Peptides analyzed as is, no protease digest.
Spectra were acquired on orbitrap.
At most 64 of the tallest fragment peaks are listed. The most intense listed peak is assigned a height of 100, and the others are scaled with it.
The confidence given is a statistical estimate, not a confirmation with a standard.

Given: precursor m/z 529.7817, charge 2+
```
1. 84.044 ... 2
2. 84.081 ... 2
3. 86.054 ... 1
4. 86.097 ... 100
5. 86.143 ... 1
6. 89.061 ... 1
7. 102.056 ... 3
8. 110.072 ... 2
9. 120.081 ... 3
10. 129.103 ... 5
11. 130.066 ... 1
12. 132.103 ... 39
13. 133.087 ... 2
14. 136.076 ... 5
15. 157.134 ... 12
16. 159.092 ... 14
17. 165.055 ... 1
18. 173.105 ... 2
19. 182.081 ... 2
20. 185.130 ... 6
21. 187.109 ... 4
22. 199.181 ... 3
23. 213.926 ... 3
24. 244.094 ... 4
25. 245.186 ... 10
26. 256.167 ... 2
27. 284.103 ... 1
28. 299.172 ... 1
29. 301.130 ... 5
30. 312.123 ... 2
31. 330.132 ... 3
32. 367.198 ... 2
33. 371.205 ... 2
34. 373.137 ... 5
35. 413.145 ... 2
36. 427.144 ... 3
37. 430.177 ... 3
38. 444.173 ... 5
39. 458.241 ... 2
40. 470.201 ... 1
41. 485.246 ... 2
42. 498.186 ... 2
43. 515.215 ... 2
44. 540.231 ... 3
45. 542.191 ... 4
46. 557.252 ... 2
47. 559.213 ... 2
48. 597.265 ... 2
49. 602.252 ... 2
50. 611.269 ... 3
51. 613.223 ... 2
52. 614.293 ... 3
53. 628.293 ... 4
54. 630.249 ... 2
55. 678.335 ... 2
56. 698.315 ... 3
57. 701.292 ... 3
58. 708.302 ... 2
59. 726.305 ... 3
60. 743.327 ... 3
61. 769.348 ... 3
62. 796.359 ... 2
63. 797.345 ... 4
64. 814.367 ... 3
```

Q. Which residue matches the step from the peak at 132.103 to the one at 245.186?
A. gap=113.083; residue=leucine or isoleucine (L/I); residue mass=113.084

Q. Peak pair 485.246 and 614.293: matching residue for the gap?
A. Subtraction gives 129.047, which matches the residue mass of glutamate (E) (129.043).

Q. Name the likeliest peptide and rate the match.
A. ALWNEEALL [99%]

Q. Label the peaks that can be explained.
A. 132.103 = y1 | 245.186 = y2 | 185.130 = b2 | 371.205 = b3 | 485.246 = b4 | 614.293 = b5 | 743.327 = b6 | 814.367 = b7 | 597.265 = b5-NH3 | 726.305 = b6-NH3 | 796.359 = b7-H2O | 797.345 = b7-NH3 | 157.134 = a2 | 244.094 = int(NE) | 301.130 = int(WN) | 373.137 = int(NEE) | 444.173 = int(NEEA) | 559.213 = int(WNEE) | 84.044 = immonium E-H2O | 86.097 = immonium L/I | 102.056 = immonium E | 159.092 = immonium W

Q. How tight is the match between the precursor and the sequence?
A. m/z calculated: 529.7795. Resulting error: +4.2 ppm.

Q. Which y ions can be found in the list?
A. y1 and y2.

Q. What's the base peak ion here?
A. m/z: 86.097 | Ion: immonium L/I | Description: the immonium ion of leucine or isoleucine

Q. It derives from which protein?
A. Delta(14)-sterol reductase LBR (LBR, Q14739), residues 434 to 442.